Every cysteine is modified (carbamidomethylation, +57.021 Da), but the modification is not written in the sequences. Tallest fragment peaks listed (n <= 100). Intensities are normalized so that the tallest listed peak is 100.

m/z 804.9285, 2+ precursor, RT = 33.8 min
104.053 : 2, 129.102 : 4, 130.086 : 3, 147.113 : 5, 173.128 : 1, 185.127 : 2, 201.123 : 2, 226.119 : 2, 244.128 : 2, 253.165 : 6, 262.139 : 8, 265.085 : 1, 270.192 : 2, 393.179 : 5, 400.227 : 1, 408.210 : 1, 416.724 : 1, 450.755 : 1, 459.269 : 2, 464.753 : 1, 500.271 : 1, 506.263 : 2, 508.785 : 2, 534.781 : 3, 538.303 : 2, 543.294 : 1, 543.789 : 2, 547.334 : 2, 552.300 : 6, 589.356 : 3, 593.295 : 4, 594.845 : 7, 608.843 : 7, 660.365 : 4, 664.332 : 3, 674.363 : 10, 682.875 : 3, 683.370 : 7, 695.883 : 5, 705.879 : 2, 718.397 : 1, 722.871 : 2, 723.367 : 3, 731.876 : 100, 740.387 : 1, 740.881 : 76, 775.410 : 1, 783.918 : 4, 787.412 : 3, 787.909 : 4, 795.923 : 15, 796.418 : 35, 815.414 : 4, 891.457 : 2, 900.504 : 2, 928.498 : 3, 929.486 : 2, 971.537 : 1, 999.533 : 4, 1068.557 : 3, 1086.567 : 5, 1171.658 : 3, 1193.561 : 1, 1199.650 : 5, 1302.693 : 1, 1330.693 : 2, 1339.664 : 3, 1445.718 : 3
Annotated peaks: 104.053 imm M, 129.102 y1-H2O, 130.086 y1-NH3, 147.113 y1, 173.128 int. SL-CO, 185.127 int. IA, 201.123 int. SL, 244.128 y2-H2O, 253.165 b2-NH3, 262.139 y2, 270.192 b2, 393.179 y3, 408.210 b6-NH3 2+, 416.724 b6 2+, 464.753 b7-NH3 2+, 500.271 b8-NH3 2+, 506.263 y4, 508.785 b8 2+, 543.294 b9-H2O 2+, 543.789 b9-NH3 2+, 552.300 b9 2+, 589.356 b4, 593.295 y5, 608.843 b10 2+, 664.332 y6, 674.363 b11 2+, 718.397 b5, 722.871 b12-H2O 2+, 723.367 b12-NH3 2+, 731.876 b12 2+, 795.923 p-H2O 2+, 796.418 p-NH3 2+, 815.414 b6-NH3, 891.457 y8, 928.498 b7-NH3, 999.533 b8-NH3, 1086.567 b9-NH3, 1199.650 b10-NH3, 1330.693 b11-NH3, 1339.664 y11, 1445.718 b12-NH3
Putative peptide: IRYRENIASLMDK - secure
Elemental formula: C69H117N21O21S | Precursor error: -1.8 ppm | Bonds covered: 10 of 12 | Protein match: Serine/threonine-protein kinase VRK1 (VRK1, Q99986) | Position in protein: 276-288

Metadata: The sample analysed here came from Homo sapiens. Experimental condition: strain: HEK293; material: cells; extract: total proteome; method: SILAC labelling; fraction: 05. The protease used was trypsin. The method of fragmentation was HCD.